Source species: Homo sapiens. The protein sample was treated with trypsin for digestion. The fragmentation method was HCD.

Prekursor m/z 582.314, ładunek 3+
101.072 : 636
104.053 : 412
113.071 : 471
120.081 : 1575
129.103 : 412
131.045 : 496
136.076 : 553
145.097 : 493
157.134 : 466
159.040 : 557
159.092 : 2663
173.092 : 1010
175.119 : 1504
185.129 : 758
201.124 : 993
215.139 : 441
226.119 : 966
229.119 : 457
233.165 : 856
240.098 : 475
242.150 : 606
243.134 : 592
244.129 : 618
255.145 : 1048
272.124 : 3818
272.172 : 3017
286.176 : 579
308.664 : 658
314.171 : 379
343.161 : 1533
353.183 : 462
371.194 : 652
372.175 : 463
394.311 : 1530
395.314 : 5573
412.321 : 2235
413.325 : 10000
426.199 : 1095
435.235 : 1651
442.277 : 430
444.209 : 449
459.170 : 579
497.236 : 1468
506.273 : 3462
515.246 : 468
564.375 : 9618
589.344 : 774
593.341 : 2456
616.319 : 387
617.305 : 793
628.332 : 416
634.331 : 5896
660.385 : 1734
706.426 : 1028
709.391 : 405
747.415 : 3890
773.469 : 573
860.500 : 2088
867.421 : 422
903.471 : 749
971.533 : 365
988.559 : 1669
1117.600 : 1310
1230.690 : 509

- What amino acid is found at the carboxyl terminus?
  Arginine, symbol R.

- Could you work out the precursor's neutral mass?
  (m/z − 1.00728) × 3 = 1743.920 Da.

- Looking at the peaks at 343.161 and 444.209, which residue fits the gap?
  The residue matching the gap of 101.048 is threonine (T), residue mass 101.048.

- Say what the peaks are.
  101.072 imm(Q) | 131.045 a1 | 136.076 imm(Y) | 145.097 internal AT-CO | 157.134 internal LA-CO | 159.040 b1 | 173.092 internal AT | 175.119 y1 | 185.129 internal LA | 215.139 internal LE-CO | 242.150 internal QL | 243.134 internal LE | 244.129 a2 | 255.145 y2-NH3 | 272.124 b2 | 272.172 y2 | 286.176 internal LAT | 314.171 internal ALE | 343.161 b3 | 353.183 internal LEQ-H2O | 371.194 internal LEQ | 426.199 b4-H2O | 435.235 y3 | 444.209 b4 | 497.236 b5-H2O | 506.273 y4 | 515.246 b5 | 617.305 y5-NH3 | 628.332 b6 | 634.331 y5 | 747.415 y6 | 860.500 y7 | 867.421 b8-H2O | 971.533 y8-NH3 | 988.559 y8 | 1117.600 y9 | 1230.690 y10

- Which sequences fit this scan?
    [Carbamyl]-DLATALEQLLQAYPR, probability 99%

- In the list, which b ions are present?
  b1, b2, b3, b4, b5 and b6.

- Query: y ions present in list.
  y1, y2, y3, y4, y5, y6, y7, y8, y9 and y10.

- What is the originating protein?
  BH3-interacting domain death agonist (BID, P55957), residues 126 to 140.

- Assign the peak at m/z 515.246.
  Ion b5 is the peak at m/z 515.246: the first 5 residues (DLATA), charge 1+.